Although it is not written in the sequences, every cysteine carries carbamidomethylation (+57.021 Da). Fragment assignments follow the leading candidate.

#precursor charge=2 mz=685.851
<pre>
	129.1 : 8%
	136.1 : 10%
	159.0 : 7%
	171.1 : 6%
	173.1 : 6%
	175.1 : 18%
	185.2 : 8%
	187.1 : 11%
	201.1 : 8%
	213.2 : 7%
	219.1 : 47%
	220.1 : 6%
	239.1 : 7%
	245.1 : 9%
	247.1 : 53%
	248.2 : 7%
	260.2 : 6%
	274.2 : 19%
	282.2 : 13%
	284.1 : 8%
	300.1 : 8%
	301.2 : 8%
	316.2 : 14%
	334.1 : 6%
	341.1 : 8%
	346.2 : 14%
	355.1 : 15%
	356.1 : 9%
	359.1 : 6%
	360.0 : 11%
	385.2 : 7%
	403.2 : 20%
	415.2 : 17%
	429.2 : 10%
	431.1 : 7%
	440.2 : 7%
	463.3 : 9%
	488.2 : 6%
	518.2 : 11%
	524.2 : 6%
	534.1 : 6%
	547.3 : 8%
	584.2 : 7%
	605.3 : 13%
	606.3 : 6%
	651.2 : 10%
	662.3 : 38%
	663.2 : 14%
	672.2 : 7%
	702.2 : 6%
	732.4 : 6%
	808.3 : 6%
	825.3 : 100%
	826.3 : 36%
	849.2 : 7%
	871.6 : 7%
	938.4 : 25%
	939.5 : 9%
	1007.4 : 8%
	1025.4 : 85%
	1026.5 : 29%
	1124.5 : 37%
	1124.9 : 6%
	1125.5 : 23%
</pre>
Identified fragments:
175.1  y1 +R
274.2  y2 +V
403.2  y3 +E
518.2  y4 +D
605.3  y5 +S
662.3  y6 +G
825.3  y7 +Y
938.4  y8 +I
1025.4  y9 +S
1124.5  y10 +V
247.1  b2 +VF
346.2  b3 +V
385.2  y3-18
808.3  y7-17
1007.4  y9-18
415.2  b4-18
219.1  a2
136.1  imm(Y)
606.3  y5 isotope
663.2  y6 isotope
826.3  y7 isotope
939.5  y8 isotope
1026.5  y9 isotope
Suggested sequence: VFVSIYGSDEVR [almost certain]
Chemical formula: C62H95N15O20; Calculated mass: 1369.6878 Da; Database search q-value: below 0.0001; From protein: Ribosome-binding factor A (rbfA, Q110L1); Position in protein: 52-63; Organism: Trichodesmium erythraeum; Order not shown by the fragments: V1-F2

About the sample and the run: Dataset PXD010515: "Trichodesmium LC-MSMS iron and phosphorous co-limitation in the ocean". Organism(s): Trichodesmium erythraeum IMS101. Enzymatic digestion was performed using trypsin. The spectra were recorded on Orbitrap Fusion. MS2 resolution: low (0.5 m/z tolerance).